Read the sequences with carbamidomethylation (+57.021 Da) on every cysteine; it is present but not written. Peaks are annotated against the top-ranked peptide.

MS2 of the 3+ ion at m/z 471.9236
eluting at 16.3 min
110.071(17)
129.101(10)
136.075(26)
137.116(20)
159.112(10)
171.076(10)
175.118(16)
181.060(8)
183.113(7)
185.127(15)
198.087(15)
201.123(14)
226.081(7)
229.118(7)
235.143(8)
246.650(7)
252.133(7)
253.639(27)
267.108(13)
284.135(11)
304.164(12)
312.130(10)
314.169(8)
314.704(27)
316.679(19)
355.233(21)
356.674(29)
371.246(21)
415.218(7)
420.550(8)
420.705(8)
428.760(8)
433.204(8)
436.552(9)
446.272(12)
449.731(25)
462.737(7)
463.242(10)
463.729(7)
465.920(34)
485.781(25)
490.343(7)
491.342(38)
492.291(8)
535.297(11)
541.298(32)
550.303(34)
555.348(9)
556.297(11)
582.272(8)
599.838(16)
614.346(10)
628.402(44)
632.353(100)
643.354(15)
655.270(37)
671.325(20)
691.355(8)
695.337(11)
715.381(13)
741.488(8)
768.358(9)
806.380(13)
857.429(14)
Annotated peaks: y4+ = 491.342, y5+ = 628.402, y5++ = 314.704, y6+ = 741.488, y6++ = 371.246, y7++ = 428.760, y8++ = 485.781, y9++ = 550.303, y10++ = 599.838, y11++ = 643.354, y1-H2O+ = 137.116, y9-H2O++ = 541.298, b2-H2O+ = 198.087, b6-H2O+ = 655.270, b7-H2O+ = 768.358, parent-H2O+++ = 465.920, immonium H = 110.071
Peptide: QSVENDIHGLR[Label:13C(6)15N(4)]K[Label:13C(6)15N(2)] (0.99)
Chemical formula: C46[13C]12H98N14[15N]6O20; Calculated mass: 1412.7491 Da; Mass error: -0.1 ppm; Cleavages seen: 8 of 11; Observed mass: 1412.749 Da; Residues whose order the peaks leave open: G9-K12

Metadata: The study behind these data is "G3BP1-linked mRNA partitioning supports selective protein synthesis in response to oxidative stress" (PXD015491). The sample was prepared from Homo sapiens. Sample conditions: strain: PC-3; material: cells; extract: streptavidin pull-down of APEX-biotinylated proteins; silac mix: light empty-vector APEX control and heavy APEX-G3BP1. Peptides were generated by digestion with trypsin. MS2 spectra: HCD, acquired on Orbitrap Fusion Lumos.